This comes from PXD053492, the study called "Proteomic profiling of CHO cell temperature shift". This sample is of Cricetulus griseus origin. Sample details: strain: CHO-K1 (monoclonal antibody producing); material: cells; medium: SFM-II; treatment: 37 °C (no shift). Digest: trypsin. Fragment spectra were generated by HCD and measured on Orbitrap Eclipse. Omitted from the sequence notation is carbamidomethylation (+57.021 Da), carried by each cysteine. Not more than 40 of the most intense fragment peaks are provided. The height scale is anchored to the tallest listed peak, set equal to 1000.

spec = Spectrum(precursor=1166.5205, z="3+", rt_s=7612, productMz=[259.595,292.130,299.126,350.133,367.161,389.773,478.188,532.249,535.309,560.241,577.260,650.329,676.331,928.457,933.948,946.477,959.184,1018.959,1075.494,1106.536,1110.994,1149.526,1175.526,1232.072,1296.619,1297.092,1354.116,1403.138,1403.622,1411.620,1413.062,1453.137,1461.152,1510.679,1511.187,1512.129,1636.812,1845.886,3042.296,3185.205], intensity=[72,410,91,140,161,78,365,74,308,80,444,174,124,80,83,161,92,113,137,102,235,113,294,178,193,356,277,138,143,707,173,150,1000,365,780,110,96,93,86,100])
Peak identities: int. YQ 292.130 | b3 350.133 | b4 478.188 | y4 535.309 | b5-NH3 560.241 | b5 577.260 | y5 650.329 | b6 676.331 | y18^2+ 1075.494 | y19^2+ 1110.994 | y20^2+ 1175.526 | y21^2+ 1232.072 | y23^2+ 1354.116 | y24^2+ 1411.620 | y25^2+ 1461.152 | y26^2+ 1510.679 | y26^2+ 13C 1511.187
Putative IDs: {"ADYQVVDDEIEANVEEIEANEEDIDDGFRR": "90%"}
Mods: none; Formula: C146H221N39O61; Precursor error: +0.2 ppm; Intensity explained: 68%; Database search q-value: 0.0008; Precursor neutral mass: 3496.540 Da; Order not fixed by the main ion series: A1-Y3, D8-E9, N13-D25, G27-R30